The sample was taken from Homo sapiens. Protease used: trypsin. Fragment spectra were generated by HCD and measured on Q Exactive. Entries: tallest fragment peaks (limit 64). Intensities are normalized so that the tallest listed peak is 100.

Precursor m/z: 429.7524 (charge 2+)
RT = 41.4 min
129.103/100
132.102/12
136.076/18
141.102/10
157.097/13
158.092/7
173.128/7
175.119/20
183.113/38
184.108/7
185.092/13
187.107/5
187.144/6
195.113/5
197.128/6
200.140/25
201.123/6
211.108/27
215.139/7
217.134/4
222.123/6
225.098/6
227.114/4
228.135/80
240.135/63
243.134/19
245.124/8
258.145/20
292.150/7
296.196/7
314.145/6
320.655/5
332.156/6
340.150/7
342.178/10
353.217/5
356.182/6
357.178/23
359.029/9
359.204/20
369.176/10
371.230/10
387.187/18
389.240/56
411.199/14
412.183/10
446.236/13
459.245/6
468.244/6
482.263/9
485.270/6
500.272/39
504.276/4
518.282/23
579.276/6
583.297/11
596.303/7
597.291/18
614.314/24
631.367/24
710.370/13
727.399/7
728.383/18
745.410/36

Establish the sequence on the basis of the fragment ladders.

Taking the precursor at m/z 429.7524 with its charge of 2+, we get a neutral mass of 857.490 Da.

y-ion ladder, read starting at the C-terminus, from H2O plus a proton (19.018):
y1 132.102: +113.084 = L/I
y3 389.240: +257.138 = possibly E + K, or R + T
y4 518.282: +129.042 = perhaps E
y5 631.367: +113.085 = L/I
y6 745.410: +114.043 = N
Taking the last y ion from MH+ leaves 113.09 = L/I

b series (read from the N-terminus; start 1.007, a proton):
b2 228.135: +227.128 = possibly A + R, or L/I + N, or Q + V
b ion 727.399: +499.264 = an unresolved gap
Subtracting water and the last b ion from MH+: 113.09 = L/I

Together the steps give LNL{129.042}{257.138}L, with each open stretch written as its mass. L stands for leucine or isoleucine, which have the same mass.

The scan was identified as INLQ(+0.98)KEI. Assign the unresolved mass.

- Q(+0.98): calculated 129.043, observed 129.042
- KE: calculated 257.138, observed 257.138
Whole peptide: calculated 857.486 Da, measured 857.490.

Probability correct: 98%
Fragment matches: 132.102 y1 | 200.140 a2 | 211.108 b2-NH3 | 228.135 b2 | 243.134 y2-H2O | 357.178 internal NLQ(+0.98) | 369.176 internal Q(+0.98)KE-H2O | 371.230 y3-H2O | 387.187 internal Q(+0.98)KE | 389.240 y3 | 485.270 internal NLQ(+0.98)K | 500.272 y4-H2O | 518.282 y4 | 631.367 y5 | 710.370 b6-NH3 | 727.399 b6 | 728.383 y6-NH3 | 745.410 y6